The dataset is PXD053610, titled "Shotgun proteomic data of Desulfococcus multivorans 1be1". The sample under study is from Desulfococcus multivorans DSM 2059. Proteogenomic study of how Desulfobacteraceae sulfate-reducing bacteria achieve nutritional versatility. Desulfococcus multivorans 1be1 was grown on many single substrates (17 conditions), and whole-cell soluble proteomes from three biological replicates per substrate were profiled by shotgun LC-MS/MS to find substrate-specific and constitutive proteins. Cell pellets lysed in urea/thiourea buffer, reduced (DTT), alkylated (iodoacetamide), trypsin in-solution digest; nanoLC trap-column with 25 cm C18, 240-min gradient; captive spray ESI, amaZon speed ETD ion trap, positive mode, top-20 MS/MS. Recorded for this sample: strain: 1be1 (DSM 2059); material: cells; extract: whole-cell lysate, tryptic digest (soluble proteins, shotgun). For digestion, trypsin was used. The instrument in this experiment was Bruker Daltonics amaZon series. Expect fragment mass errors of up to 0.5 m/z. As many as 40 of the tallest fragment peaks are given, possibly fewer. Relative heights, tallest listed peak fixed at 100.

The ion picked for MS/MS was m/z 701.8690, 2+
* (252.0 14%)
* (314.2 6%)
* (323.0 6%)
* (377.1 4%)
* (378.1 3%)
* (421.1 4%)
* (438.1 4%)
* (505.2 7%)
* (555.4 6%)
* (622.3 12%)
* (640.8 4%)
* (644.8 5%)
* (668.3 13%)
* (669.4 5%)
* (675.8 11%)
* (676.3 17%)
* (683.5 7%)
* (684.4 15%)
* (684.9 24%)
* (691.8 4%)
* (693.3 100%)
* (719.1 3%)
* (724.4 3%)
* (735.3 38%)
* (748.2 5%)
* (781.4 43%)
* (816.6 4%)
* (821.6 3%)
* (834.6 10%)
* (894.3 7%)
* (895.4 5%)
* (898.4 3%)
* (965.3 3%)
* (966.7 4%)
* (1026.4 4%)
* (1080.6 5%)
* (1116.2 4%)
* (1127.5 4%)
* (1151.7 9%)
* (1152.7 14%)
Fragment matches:
mz,ion
252.0,b_2
323.0,b_3
377.1,y_3
421.1,b_4-NH3
438.1,b_4
505.2,y_4
622.3,b_6
644.8,y_11^2+
668.3,y_5
669.4,y_5 iso1
735.3,b_7
781.4,y_6
894.3,y_7
895.4,y_7 iso1
898.4,b_8
965.3,y_8
1026.4,b_9
1080.6,y_9
1127.5,b_10
1151.7,y_10
Possible peptides: {"NHADALIYQTEK": "99%"}
Modifications: none
Calculated mass: 1401.6888 Da
Error: +24.7 ppm
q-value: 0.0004
From protein: Chaperone protein DnaK (dnaK, S7VBF7)
Protein positions: 532-543
Neutral mass: 1401.723 Da